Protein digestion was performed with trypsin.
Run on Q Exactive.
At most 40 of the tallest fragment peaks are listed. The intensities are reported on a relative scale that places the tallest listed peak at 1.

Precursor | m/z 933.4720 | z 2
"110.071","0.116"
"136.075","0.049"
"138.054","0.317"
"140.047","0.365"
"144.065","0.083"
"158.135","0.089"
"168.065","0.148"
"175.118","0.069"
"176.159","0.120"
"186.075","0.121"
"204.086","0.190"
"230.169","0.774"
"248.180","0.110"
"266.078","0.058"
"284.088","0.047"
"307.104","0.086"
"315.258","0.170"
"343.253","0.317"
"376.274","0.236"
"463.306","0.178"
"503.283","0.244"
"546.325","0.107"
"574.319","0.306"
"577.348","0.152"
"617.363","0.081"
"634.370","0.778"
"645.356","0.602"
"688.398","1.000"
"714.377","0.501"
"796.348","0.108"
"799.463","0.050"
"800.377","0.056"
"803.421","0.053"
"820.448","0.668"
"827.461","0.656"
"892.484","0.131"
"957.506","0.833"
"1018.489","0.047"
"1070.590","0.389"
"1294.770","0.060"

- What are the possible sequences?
  [+229.1629]-IC[+57.0215]AAC[+47.9847]LHWGNSK[+229.1629]
Confidence: 90%

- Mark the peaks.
  m/z 957.506: y6+
m/z 634.370: y4+
m/z 230.169: cleaved tag
m/z 820.448: y5+
m/z 645.356: b4+
m/z 1070.590: y7+
m/z 343.253: b1+
m/z 574.319: b3+
m/z 503.283: b2+
m/z 376.274: y1+
m/z 463.306: y2+
m/z 315.258: a1+
m/z 577.348: y3+
m/z 110.071: imm(H)
m/z 796.348: b5+
m/z 546.325: a3+
m/z 617.363: a4+
m/z 803.421: y5-NH3+

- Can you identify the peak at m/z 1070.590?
  m/z 1070.590 represents y7+, namely the last 7 residues (LHWGNSK), charge 1+.

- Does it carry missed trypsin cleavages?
  None.

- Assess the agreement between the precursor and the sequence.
  The theoretical m/z is 933.4738, which gives an error of -1.9 ppm.

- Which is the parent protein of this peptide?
  Uncharacterized protein (NEMVEDRAFT_v1g93924, A7RUG0), residues 349 to 360; it is shared, with other genes numbering 1.